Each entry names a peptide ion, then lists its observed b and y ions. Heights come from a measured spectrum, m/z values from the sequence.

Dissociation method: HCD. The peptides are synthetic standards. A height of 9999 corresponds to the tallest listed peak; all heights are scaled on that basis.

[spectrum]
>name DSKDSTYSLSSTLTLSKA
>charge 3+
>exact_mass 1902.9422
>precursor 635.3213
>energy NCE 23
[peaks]
203.066 555 = b(2)+
218.150 3056 = y(2)+
305.182 3889 = y(3)+
316.703 278 = y(6)++
331.161 555 = b(3)+
367.226 555 = y(7)++
399.169 555 = b(7)++
410.742 555 = y(8)++
418.266 2778 = y(4)+
442.685 3332 = b(8)++
454.258 1389 = y(9)++
499.227 3056 = b(9)++
510.800 1111 = y(10)++
519.314 8334 = y(5)+
533.220 278 = b(5)+
542.743 6664 = b(10)++
554.316 555 = y(11)++
632.398 4721 = y(6)+
634.268 1944 = b(6)+
635.848 3332 = y(12)++
636.783 555 = b(12)++
693.325 555 = b(13)++
733.445 3889 = y(7)+
743.849 1666 = b(14)++
797.331 2778 = b(7)+
800.391 833 = b(15)++
820.477 6943 = y(8)+
843.907 1944 = b(16)++
884.363 5556 = b(8)+
907.509 9999 = y(9)+
907.955 833 = b(17)++
997.447 2500 = b(9)+
1020.594 1111 = y(10)+
1084.479 833 = b(10)+
1107.626 833 = y(11)+
1171.511 278 = b(11)+
1272.559 278 = b(12)+

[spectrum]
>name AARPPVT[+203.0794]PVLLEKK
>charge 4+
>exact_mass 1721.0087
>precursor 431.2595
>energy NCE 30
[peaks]
143.081 200 = b(2)+
147.113 1999 = y(1)+
198.621 800 = b(4)++
247.148 2199 = b(5)++
275.208 2500 = y(2)+
296.682 900 = b(6)++
299.183 1800 = b(3)+
315.713 400 = y(5)++
396.235 1999 = b(4)+
404.250 1000 = y(3)+
413.773 5698 = y(7)++
517.334 2800 = y(4)+
592.357 9999 = b(6)+
630.419 6498 = y(5)+
729.487 2700 = y(6)+
826.540 8300 = y(7)+

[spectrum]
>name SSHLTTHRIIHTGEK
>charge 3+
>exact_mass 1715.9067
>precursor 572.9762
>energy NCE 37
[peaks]
147.113 5888 = y(1)+
175.071 822 = b(2)+
276.155 411 = y(2)+
312.130 5068 = b(3)+
333.177 2466 = y(3)+
425.214 685 = b(4)+
434.225 4245 = y(4)+
460.738 959 = b(8)++
545.809 685 = y(9)++
571.283 2602 = y(5)+
573.823 2466 = b(10)++
596.333 2329 = y(10)++
642.352 548 = b(11)++
646.857 7123 = y(11)++
703.399 9999 = y(12)++
771.929 2329 = y(13)++
797.452 685 = y(7)+
1146.638 822 = b(10)+

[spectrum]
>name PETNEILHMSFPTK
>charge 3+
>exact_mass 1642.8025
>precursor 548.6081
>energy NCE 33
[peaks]
147.113 7099 = y(1)+
227.103 8300 = b(2)+
248.160 2300 = y(2)+
328.150 1700 = b(3)+
345.213 9999 = y(3)+
424.210 4899 = y(7)++
442.193 1100 = b(4)+
467.735 3798 = b(8)++
480.752 800 = y(8)++
492.282 2300 = y(4)+
533.255 1000 = b(9)++
537.294 1100 = y(9)++
571.236 5497 = b(5)+
576.771 2700 = b(10)++
579.314 4599 = y(5)+
601.816 900 = y(10)++
650.306 1300 = b(11)++
658.837 1600 = y(11)++
684.320 2900 = b(6)+
709.361 6699 = y(12)++
710.354 8998 = y(6)+
773.882 3401 = y(13)++
797.404 1600 = b(7)+
847.413 7299 = y(7)+
934.463 500 = b(8)+
960.497 4799 = y(8)+
1073.581 1500 = y(9)+
1299.604 500 = b(11)+
1316.667 400 = y(11)+

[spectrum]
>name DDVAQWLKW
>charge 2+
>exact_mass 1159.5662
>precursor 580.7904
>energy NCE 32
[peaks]
205.097 3798 = y(1)+
231.061 7001 = b(2)+
330.130 7099 = b(3)+
333.192 9999 = y(2)+
401.167 2600 = b(4)+
446.276 1999 = y(3)+
529.225 1400 = b(5)+
632.355 3300 = y(4)+
715.305 1899 = b(6)+
760.414 1899 = y(5)+
828.389 800 = b(7)+
831.451 7597 = y(6)+
930.520 1899 = y(7)+

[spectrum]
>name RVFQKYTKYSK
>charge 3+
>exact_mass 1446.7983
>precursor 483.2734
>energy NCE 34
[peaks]
147.113 2600 = y(1)+
199.108 900 = y(3)++
234.145 2900 = y(2)+
256.177 2800 = b(2)+
395.211 1600 = y(6)++
397.208 5600 = y(3)+
403.245 9198 = b(3)+
411.735 3100 = b(6)++
459.258 500 = y(7)++
462.259 800 = b(7)++
525.303 2900 = y(4)+
526.306 2500 = b(8)++
531.304 9999 = b(4)+
607.838 1400 = b(9)++
626.351 7797 = y(5)+
646.356 400 = y(10)++
651.354 1899 = b(10)++
659.399 6601 = b(5)+
789.414 7797 = y(6)+
822.462 600 = b(6)+
917.509 1100 = y(7)+
923.510 400 = b(7)+
1051.605 400 = b(8)+

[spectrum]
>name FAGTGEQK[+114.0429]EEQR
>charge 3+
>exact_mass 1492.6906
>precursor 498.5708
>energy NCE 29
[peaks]
175.119 2199 = y(1)+
219.113 6201 = b(2)+
276.134 700 = b(3)+
303.178 4299 = y(2)+
377.182 300 = b(4)+
402.204 1000 = y(5)++
432.220 3999 = y(3)+
434.203 200 = b(5)+
466.233 1300 = y(6)++
467.225 100 = b(8)++
530.755 1200 = y(7)++
559.265 4599 = y(8)++
561.263 7997 = y(4)+
609.789 4399 = y(9)++
638.300 9999 = y(10)++
673.818 6401 = y(11)++
691.305 300 = b(7)+
803.401 3999 = y(5)+
931.459 2099 = y(6)+
1060.502 500 = y(7)+
1117.523 1100 = y(8)+

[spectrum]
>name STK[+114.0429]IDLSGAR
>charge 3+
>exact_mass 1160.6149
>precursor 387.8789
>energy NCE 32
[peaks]
175.119 2199 = y(1)+
189.087 800 = b(2)+
195.608 400 = y(4)++
246.156 600 = y(2)+
303.178 4399 = y(3)+
330.172 200 = b(5)++
390.210 9999 = y(4)+
431.225 1400 = b(3)+
487.275 200 = y(8)++
503.294 2700 = y(5)+
544.309 300 = b(4)+
618.321 2600 = y(6)+
659.336 500 = b(5)+
731.405 800 = y(7)+

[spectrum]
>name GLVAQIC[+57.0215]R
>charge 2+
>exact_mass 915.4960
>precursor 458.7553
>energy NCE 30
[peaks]
171.113 3200 = b(2)+
175.119 1200 = y(1)+
270.181 1500 = b(3)+
288.650 200 = y(4)++
324.168 200 = y(5)++
335.150 800 = y(2)+
341.218 300 = b(4)+
448.234 1999 = y(3)+
576.292 3899 = y(4)+
647.329 9999 = y(5)+
746.398 3899 = y(6)+

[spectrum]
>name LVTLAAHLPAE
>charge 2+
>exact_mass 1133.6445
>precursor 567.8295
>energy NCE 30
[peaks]
148.060 2700 = y(1)+
213.160 9999 = b(2)+
219.098 800 = y(2)+
314.207 3501 = b(3)+
316.150 5497 = y(3)+
411.229 200 = y(8)++
427.292 200 = b(4)+
429.234 1600 = y(4)+
461.753 400 = y(9)++
498.329 200 = b(5)+
511.287 300 = y(10)++
566.293 1300 = y(5)+
569.366 300 = b(6)+
637.330 1899 = y(6)+
706.425 1800 = b(7)+
708.367 5097 = y(7)+
819.509 2199 = b(8)+
821.452 1999 = y(8)+
922.499 9301 = y(9)+
987.599 800 = b(10)+
1021.568 700 = y(10)+